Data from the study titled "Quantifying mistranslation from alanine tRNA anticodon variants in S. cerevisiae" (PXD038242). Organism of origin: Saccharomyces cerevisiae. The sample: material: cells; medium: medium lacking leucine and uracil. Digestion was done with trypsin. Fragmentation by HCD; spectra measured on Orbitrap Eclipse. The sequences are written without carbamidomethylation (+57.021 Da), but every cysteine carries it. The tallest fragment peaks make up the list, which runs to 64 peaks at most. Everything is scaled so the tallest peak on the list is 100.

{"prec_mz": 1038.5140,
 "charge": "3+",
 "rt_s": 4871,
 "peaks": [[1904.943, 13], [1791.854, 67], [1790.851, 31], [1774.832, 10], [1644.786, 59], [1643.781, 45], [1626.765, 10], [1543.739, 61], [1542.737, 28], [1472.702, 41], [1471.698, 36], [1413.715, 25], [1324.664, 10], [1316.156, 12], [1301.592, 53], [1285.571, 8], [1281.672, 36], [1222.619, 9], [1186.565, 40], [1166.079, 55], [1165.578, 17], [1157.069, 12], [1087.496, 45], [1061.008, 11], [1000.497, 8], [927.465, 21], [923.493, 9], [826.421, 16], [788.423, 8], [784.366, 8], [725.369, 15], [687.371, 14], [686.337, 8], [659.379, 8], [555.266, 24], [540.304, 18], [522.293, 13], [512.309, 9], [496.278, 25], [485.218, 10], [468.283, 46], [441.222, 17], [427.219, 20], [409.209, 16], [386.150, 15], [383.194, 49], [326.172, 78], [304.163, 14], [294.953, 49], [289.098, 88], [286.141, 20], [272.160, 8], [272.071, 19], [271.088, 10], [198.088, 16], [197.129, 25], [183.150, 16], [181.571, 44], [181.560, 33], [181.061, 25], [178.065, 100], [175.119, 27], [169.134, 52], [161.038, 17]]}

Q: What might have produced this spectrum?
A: CQPVEGLPLDTLFTAK(+42.01)DVCTTK(+42.01)NHER (confidence 90%)

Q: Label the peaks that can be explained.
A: y1 175.12, b2-H2O 271.09, b2-NH3 272.07, int VEG 286.14, b2 289.10, y2 304.16, int PVE 326.17, int PVEG 383.19, b3 386.15, int PLDT 427.22, y3 441.22, b4 485.22, int PVEGL 496.28, int PLDTL 540.30, y4 555.27, int PLDTLF 687.37, y5 725.37, b7 784.37, y6 826.42, y7 927.47, y8 1087.50, y19-NH3++ 1157.07, y19++ 1165.58, y9 1186.57, y10 1301.59, y11 1471.70, y11 M+1 1472.70, y12 1542.74, y13-NH3 1626.77, y13 1643.78, y13 M+1 1644.79, y14 1790.85

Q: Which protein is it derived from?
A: Diacylglycerol pyrophosphate phosphatase 1 (DPP1, Q05521), residues 132 to 157.